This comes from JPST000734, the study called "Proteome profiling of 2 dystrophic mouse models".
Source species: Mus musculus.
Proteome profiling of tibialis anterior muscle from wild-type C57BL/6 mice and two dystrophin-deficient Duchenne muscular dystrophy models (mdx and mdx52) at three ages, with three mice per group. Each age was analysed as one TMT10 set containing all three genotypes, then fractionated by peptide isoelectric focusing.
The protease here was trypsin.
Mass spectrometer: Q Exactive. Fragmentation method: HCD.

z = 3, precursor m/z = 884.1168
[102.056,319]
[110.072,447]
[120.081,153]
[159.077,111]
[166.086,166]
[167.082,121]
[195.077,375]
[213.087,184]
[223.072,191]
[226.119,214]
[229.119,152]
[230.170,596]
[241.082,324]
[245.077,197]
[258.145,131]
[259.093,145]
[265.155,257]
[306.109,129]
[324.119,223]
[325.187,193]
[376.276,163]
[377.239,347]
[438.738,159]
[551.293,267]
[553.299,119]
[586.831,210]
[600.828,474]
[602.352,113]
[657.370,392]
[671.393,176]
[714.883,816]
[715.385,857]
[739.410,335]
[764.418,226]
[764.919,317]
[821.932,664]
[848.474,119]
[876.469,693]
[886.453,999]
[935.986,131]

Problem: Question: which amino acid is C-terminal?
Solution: The residue is phenylalanine (F).

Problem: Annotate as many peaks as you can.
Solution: {"imm E": 102.056, "imm H": 110.072, "imm F": 120.081, "internal TG": 159.077, "y1": 166.086, "internal PQ": 226.119, "internal ID": 229.119, "cleaved tag": 230.170, "internal EE-H2O": 241.082, "internal DE": 245.077, "internal TGV": 258.145, "internal EE": 259.093, "y2": 265.155, "internal PQV": 325.187, "b1": 377.239, "b5++": 438.738, "b7++": 551.293, "internal PQVID": 553.299, "b8++": 600.828, "b3": 602.352, "b9++": 657.370, "b10++": 714.883, "b10++ iso1": 715.385, "b4": 739.410, "b11++": 764.418, "b11++ iso1": 764.919, "b12++": 821.932, "a5": 848.474, "b5": 876.469, "b13++": 886.453, "b14++": 935.986}

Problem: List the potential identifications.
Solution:
1. [TMT6plex]-FPQHHPQVIDVDEVEETGVVF (confidence 0.99)

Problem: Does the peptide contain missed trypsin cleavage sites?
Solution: No, none.